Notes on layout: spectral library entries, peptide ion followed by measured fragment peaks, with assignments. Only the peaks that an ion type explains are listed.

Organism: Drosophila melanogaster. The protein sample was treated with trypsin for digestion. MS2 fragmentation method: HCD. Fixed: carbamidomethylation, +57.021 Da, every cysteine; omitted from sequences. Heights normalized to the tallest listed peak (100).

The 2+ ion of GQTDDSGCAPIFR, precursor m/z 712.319
(120.081,47) <imm F>
(169.062,51) <b2-17>
(175.120,78) <y1>
(186.088,93) <b2>
(532.326,100) <y4>
(603.364,49) <y5>
(763.396,33) <y6>
(820.419,92) <y7>
(907.451,80) <y8>
(1022.478,65) <y9>
(1137.501,41) <y10>
(1238.553,72) <y11>
Match confidence: 99%

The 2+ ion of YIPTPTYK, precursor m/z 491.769
(129.103,38) <y1-18>
(130.087,10) <y1-17>
(136.076,93) <imm Y>
(147.113,21) <y1>
(171.113,15) <int PT-28>
(199.109,21) <int PT>
(249.161,100) <a2>
(277.156,9) <b2>
(310.177,9) <y2>
(353.693,8) <y6^2>
(508.279,72) <y4>
(609.328,13) <y5>
(688.368,15) <y6-18>
(706.380,65) <y6>
Match confidence: 99%

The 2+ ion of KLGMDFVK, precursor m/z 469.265
(101.108,5) <a1>
(104.054,4) <imm M>
(120.082,14) <imm F>
(129.103,100) <y1-18>
(130.087,21) <y1-17>
(147.114,27) <y1>
(224.177,5) <b2-18>
(225.161,4) <b2-17>
(246.182,9) <y2>
(304.097,8) <int GMD>
(393.251,12) <y3>
(417.182,5) <int LGMD>
(451.167,9) <int GMDF>
(460.751,6) <p-17^2>
(508.280,4) <y4>
(545.278,8) <b5>
(692.347,10) <b6>
(696.342,52) <y6>
(763.421,4) <a7>
(791.416,6) <b7>
(809.427,46) <y7>
Match confidence: 99%

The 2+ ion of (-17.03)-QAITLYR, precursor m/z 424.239
(136.076,23) <imm Y>
(155.082,6) <a2>
(157.134,34) <int AI-28>
(175.120,31) <y1>
(183.077,6) <b2>
(185.129,7) <int AI>
(187.145,18) <int IT-28>
(197.130,7) <int IT-18>
(215.140,12) <int IT>
(268.167,12) <a3>
(296.162,7) <b3>
(321.158,13) <y2-17>
(338.183,48) <y2>
(379.200,19) <b4-18>
(397.210,11) <b4>
(451.269,52) <y3>
(552.317,100) <y4>
(665.401,7) <y5>
Match confidence: 99%